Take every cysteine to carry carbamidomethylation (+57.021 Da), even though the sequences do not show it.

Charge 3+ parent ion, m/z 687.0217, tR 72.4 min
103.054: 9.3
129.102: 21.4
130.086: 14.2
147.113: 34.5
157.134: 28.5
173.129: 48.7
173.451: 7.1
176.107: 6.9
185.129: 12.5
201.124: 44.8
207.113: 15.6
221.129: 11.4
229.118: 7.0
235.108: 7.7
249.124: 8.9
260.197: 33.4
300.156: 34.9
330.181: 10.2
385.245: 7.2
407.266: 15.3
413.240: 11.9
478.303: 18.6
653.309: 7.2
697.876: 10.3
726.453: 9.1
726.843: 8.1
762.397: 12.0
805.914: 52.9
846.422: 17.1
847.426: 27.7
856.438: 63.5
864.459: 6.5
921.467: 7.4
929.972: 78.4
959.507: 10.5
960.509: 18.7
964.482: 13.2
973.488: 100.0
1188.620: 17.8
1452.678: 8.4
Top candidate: ISFTSEQIRENFEAFIK [0.99]
Elemental formula: C94H143N23O29
Calculated monoisotopic mass: 2058.0422 Da
Precursor mass error: +0.5 ppm
Share of listed intensity explained: 74%
Bond coverage: 10 of 16
From protein: Large ribosomal subunit protein uL1 (rplA, A0AA86ALK6)
Precursor neutral mass: 2058.043 Da
Residues whose order the peaks leave open: Q7-E13
Explained peaks:
103.054: 9.3 ?
129.102: 21.4 y1-H2O
130.086: 14.2 y1-NH3
147.113: 34.5 y1
157.134: 28.5 ?
173.129: 48.7 a2
173.451: 7.1 ?
176.107: 6.9 ?
185.129: 12.5 ?
201.124: 44.8 b2
207.113: 15.6 internal SF-CO
221.129: 11.4 internal FT-CO
229.118: 7.0 ?
235.108: 7.7 internal SF
249.124: 8.9 internal FT
260.197: 33.4 y2
300.156: 34.9 ?
330.181: 10.2 b3-H2O
385.245: 7.2 ?
407.266: 15.3 y3
413.240: 11.9 ?
478.303: 18.6 y4
653.309: 7.2 ?
697.876: 10.3 y11^2
726.453: 9.1 ?
726.843: 8.1 ?
762.397: 12.0 y12^2
805.914: 52.9 y13^2
846.422: 17.1 ?
847.426: 27.7 y14-H2O^2
856.438: 63.5 y14^2
864.459: 6.5 ?
921.467: 7.4 y15-NH3^2
929.972: 78.4 y15^2
959.507: 10.5 ?
960.509: 18.7 ?
964.482: 13.2 y16-H2O^2
973.488: 100.0 y16^2
1188.620: 17.8 ?
1452.678: 8.4 ?
Further peaks fit a co-eluting peptide: AIDLIDEAAAELK, 2+, precursor 686.37. Ions: b2 (185.129), b3 (300.156), b4 (413.240), y8 (846.422), y9 (959.507)

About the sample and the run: Organisms in this study: Sulfurospirillum multivorans and Sulfurospirillum cavolei NBRC 109482. Sample details: material: cells; extract: crude extract, short SDS gel cleanup. enzyme=trypsin. Spectra from Orbitrap Fusion, fragmentation method HCD.